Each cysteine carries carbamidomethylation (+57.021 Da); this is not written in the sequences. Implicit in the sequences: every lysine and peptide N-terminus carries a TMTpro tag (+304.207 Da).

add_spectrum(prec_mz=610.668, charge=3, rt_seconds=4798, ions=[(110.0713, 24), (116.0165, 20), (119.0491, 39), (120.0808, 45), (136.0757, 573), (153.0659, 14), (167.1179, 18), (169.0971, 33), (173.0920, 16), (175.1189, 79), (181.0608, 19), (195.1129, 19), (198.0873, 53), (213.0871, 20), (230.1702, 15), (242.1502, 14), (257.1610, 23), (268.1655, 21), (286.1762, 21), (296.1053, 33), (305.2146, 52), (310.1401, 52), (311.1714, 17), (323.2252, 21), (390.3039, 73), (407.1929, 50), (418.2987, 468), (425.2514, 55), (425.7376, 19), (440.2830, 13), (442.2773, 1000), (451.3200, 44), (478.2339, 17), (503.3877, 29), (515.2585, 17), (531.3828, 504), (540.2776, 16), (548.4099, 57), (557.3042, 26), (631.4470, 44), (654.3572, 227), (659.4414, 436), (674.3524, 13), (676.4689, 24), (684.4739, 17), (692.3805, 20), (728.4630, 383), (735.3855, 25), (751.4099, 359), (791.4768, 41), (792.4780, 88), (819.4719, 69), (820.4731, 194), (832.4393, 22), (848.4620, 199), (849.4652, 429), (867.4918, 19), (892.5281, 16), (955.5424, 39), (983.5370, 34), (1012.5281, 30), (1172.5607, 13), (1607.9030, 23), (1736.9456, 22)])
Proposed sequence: LLQCYPPPDPAVR - 99%
Modifications: only the fixed ones; Calculated mass: 1828.9830 Da; Intensity explained: 70%; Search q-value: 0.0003; Taxon: Rattus norvegicus; Measured neutral mass: 1828.982 Da
Fragment assignments: 175.1189 is y_1 | 442.2773 is y_4 | 557.3042 is y_5 | 654.3572 is y_6 | 751.4099 is y_7 | 848.4620 is y_8 | 418.2987 is b_1 | 531.3828 is b_2 | 659.4414 is b_3 | 819.4719 is b_4 | 257.1610 is y_2-NH3 | 425.2514 is y_4-NH3 | 540.2776 is y_5-NH3 | 390.3039 is a_1 | 503.3877 is a_2 | 631.4470 is a_3 | 791.4768 is a_4 | 167.1179 is internal PP-CO | 169.0971 is internal PA | 195.1129 is internal PP | 213.0871 is internal PD | 242.1502 is internal LQ | 268.1655 is internal PAV | 310.1401 is internal PPD | 407.1929 is internal PPPD | 136.0757 is imm Y | 305.2146 is intact tag

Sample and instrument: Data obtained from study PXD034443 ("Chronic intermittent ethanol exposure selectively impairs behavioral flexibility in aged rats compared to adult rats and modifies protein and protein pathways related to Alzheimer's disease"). The sample was sourced from Rattus norvegicus. Conditions of this sample: material: hippocampus; time: young adult (8 weeks old at start); tmt mix: ethanol gavage and water gavage rats; fraction: 8. The peptides come from proteins digested with trypsin. Instrument of acquisition: Q Exactive HF.